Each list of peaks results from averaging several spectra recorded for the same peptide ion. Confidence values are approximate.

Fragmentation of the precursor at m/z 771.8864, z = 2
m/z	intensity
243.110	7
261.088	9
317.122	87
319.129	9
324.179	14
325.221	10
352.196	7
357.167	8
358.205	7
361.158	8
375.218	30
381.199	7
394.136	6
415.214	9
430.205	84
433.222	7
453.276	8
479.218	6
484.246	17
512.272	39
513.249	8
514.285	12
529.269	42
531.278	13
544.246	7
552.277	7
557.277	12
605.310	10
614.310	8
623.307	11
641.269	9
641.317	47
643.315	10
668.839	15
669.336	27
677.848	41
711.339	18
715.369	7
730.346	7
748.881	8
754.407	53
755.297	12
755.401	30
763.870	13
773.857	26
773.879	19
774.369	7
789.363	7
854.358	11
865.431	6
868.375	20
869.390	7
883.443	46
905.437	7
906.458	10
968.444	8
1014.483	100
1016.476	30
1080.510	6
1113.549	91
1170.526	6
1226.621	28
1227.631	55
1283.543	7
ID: GMQLVMELEHDLK
Match confidence: confident, 99%
Mods: none
Monoisotopic mass: 1541.7582 Da
Explained intensity: 64%
Annotation: 375.218 y3, 512.272 y4, 641.317 y5, 754.407 y6, 883.443 y7, 1014.483 y8, 1113.549 y9, 557.277 y9²⁺, 1226.621 y10, 677.848 y11²⁺, 317.122 b3, 430.205 b4, 529.269 b5, 789.363 b7, 1283.543 b11, 623.307 y5-H2O, 865.431 y7-H2O, 433.222 y7-H2O²⁺, 605.310 y10-NH3²⁺, 668.839 y11-H2O²⁺, 669.336 y11-NH3²⁺, 261.088 int(ME), 755.401 y6+i

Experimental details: In terms of species, the sample is from Zea mays. Precursors were fragmented using CID.